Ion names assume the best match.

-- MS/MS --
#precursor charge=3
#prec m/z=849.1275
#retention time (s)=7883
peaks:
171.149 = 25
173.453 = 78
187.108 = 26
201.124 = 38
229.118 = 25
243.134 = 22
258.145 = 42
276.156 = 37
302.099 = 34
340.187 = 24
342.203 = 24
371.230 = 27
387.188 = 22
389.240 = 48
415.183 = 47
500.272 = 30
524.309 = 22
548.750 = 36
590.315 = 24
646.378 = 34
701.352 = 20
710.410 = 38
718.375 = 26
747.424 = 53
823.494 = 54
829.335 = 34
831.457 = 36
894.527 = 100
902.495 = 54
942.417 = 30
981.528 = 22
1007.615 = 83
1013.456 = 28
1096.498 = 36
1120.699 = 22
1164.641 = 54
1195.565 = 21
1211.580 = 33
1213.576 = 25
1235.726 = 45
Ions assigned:
mz,ion
894.527,b8
1007.615,b9
823.494,b7
747.424,y7
389.240,y3
1235.726,b11
258.145,y2-18
201.124,int(TV)
710.410,b6
276.156,y2
646.378,y6
1211.580,y11
371.230,b3
229.118,int(ID)
340.187,int(LEP)
342.203,int(LID)
524.309,int(PIELA)
981.528,y9
1120.699,b10
243.134,int(LE)
Best candidate: KLEPIELALIDVDDSFTGTVIEK
Confidence in the match: high
Competing matches: none
Mods: none
Monoisotopic mass: 2544.3575 Da
Share of listed intensity explained: 54%
Species: Fusobacterium nucleatum

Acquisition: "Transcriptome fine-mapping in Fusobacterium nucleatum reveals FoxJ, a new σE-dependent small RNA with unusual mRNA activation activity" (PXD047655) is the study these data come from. The biological material was derived from Fusobacterium nucleatum subsp. nucleatum ATCC 23726. Experimental condition: strain: ATCC 23726; material: cells; genome: NZ_CP028109.1. Proteolytic enzyme: trypsin. Spectra were acquired by HCD fragmentation; the instrument was Orbitrap Fusion.